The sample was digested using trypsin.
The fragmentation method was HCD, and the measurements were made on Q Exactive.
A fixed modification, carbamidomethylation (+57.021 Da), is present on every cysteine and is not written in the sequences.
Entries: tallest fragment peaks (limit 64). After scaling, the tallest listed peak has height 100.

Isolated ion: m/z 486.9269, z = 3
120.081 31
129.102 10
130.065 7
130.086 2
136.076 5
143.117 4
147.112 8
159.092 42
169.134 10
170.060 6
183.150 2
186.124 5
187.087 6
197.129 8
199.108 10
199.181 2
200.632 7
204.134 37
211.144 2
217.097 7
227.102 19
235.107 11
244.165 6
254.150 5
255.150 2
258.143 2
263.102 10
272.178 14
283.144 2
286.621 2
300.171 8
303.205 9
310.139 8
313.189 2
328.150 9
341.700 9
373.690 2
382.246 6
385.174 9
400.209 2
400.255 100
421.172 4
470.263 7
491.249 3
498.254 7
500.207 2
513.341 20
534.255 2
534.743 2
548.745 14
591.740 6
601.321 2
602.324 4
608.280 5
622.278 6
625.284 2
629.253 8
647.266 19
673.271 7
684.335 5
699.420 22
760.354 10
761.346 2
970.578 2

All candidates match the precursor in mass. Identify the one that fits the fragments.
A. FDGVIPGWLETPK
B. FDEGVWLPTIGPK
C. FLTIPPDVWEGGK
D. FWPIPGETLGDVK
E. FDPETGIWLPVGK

(E)

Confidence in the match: almost certain, 99%
What each peak is: 147.112 = y1 +K | 204.134 = y2 +G | 303.205 = y3 +V | 400.255 = y4 +P | 200.632 = y4^2 | 513.341 = y5 +L | 699.420 = y6 +W | 970.578 = y9 +TGI | 263.102 = b2 +FD | 647.266 = b6 | 760.354 = b7 +I | 129.102 = y1-18 | 130.086 = y1-17 | 186.124 = y2-18 | 382.246 = y4-18 | 341.700 = y6-17^2 | 629.253 = b6-18 | 235.107 = a2 | 169.134 = PV-28 internal | 183.150 = LP-28 internal | 197.129 = PV internal | 199.108 = PE-28 internal | 211.144 = LP internal | 227.102 = PE internal | 254.150 = PVG internal | 272.178 = IW-28 internal | 300.171 = IW internal | 310.139 = PET-18 internal | 328.150 = PET internal | 385.174 = PETG internal | 498.254 = PETGI internal | 684.335 = PETGIW internal | 120.081 = F immonium | 159.092 = W immonium